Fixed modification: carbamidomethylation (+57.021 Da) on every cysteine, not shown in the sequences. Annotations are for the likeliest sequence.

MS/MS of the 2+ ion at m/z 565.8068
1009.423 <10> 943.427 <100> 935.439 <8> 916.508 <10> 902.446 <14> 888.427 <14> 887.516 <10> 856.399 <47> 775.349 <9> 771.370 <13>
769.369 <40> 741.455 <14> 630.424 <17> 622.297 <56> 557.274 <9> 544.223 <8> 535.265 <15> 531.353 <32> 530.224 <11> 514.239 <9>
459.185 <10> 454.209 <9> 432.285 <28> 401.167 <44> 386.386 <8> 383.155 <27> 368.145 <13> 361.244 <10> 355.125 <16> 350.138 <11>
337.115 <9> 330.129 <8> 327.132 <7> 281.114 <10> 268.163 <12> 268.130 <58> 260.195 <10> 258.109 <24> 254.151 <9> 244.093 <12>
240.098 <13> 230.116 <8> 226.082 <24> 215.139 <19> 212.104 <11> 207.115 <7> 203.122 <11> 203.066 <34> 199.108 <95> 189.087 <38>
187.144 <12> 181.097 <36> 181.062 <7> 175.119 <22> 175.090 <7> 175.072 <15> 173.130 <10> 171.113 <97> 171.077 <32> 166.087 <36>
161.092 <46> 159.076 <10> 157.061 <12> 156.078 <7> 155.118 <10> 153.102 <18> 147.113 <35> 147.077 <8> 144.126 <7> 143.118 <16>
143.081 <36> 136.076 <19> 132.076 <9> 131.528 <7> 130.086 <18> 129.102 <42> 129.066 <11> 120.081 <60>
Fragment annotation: 147.113: y1 +K, 260.195: y2 +L, 361.244: y3 +T, 432.285: y4 +A, 531.353: y5 +V, 630.424: y6 +V, 887.516: y8 +EQ, 244.093: b2 +EN, 129.102: y1-H2O, 130.086: y1-NH3, 741.455: y7-NH3, 226.082: b2-H2O, 355.125: b3-H2O
Match: ENEQVVATLK (prob. 90%)
Calculated monoisotopic mass: 1129.5979 Da; Mass error: +1.0 ppm; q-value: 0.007; Measured neutral mass: 1129.599 Da; Residues whose order the peaks leave open: E1-N2, E3-Q4

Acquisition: The sample: organism: Turritopsis sp; material: early stolon; treatment: mechanical injury. The digestion used trypsin. Acquisition details: instrument LTQ Orbitrap, fragmentation HCD.